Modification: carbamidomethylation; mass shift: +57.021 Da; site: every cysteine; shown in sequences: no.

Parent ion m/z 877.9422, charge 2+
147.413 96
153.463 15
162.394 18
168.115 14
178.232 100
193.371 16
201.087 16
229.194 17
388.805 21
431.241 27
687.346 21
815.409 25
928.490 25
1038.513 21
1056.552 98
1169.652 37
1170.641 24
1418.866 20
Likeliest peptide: AEEQQIQLQQQQQR (99%)
Formula: C71H119N25O27
Cleavages seen: 7 of 13
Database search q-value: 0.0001
Source protein: GRB10-interacting GYF protein 2-like isoform X5 (LOC113495691, A0A7E5VPZ3)
Residues: 1173-1186
Protein's organism: Trichoplusia ni
Precursor neutral mass: 1753.870 Da
Order not fixed by the main ion series: A1-E2, E3-Q5, Q12-R14
Identified fragments:
- 431.241: y3
- 687.346: y5
- 815.409: y6
- 928.490: y7
- 1056.552: y8
- 1169.652: y9
- 201.087: b2

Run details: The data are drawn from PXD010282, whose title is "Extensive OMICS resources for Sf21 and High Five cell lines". The study covers Spodoptera frugiperda and Trichoplusia ni. Sample conditions: strain: High Five; material: cells; extract: tryptic peptides, high pH reversed-phase prefractionated; method: MaxQuant Andromeda peak list, HCD FTMS. Cleaved with trypsin. Charge deconvolution was applied to those fragments whose charge was readable.